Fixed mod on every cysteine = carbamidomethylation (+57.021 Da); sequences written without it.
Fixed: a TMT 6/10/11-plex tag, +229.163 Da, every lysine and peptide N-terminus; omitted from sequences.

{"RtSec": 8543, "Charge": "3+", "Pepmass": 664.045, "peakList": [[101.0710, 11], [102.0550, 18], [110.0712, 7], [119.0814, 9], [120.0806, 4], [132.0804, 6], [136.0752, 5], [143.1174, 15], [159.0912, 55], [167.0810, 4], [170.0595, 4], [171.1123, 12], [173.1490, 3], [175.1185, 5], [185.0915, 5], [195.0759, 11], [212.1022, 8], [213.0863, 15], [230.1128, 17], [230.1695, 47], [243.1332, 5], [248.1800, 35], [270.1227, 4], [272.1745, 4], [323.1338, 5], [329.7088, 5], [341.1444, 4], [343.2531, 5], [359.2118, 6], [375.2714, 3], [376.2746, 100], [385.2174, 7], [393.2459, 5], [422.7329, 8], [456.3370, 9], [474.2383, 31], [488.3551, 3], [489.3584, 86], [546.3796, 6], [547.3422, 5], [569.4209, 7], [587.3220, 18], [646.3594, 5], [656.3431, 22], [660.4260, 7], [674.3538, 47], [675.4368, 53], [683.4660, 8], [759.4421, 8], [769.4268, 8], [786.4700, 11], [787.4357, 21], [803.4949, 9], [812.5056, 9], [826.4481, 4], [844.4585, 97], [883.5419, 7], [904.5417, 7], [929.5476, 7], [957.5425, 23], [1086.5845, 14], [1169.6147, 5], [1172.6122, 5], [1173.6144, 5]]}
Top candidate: EDLSLGLETQWLK
Confidence: about even
Close rivals: EDISLGLETQWLK (about even)
These differ only by I and L, which have the same mass.
Observed mass: 1989.113 Da
Labelled peaks (first sequence): {"101.0710": "imm Q", "102.0550": "imm E", "143.1174": "internal LG-28", "159.0912": "imm W", "171.1123": "internal LG", "212.1022": "internal TQ-18", "230.1128": "internal TQ", "230.1695": "tag ion", "243.1332": "internal LE", "329.7088": "y3-17(2+)", "359.2118": "b1", "376.2746": "y1", "474.2383": "b2", "489.3584": "y2", "587.3220": "b3", "646.3594": "a4", "656.3431": "b4-18", "674.3538": "b4", "675.4368": "y3", "759.4421": "a5", "769.4268": "b5-18", "786.4700": "y4-17", "787.4357": "b5", "803.4949": "y4", "826.4481": "b6-18", "844.4585": "b6", "904.5417": "y5", "929.5476": "a7", "957.5425": "b7", "1086.5845": "b8", "1169.6147": "b9-18"}

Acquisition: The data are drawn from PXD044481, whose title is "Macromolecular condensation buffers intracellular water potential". Sample organism: Mus musculus. The peptides come from proteins digested with trypsin. Instrument and fragmentation method: Q Exactive, HCD.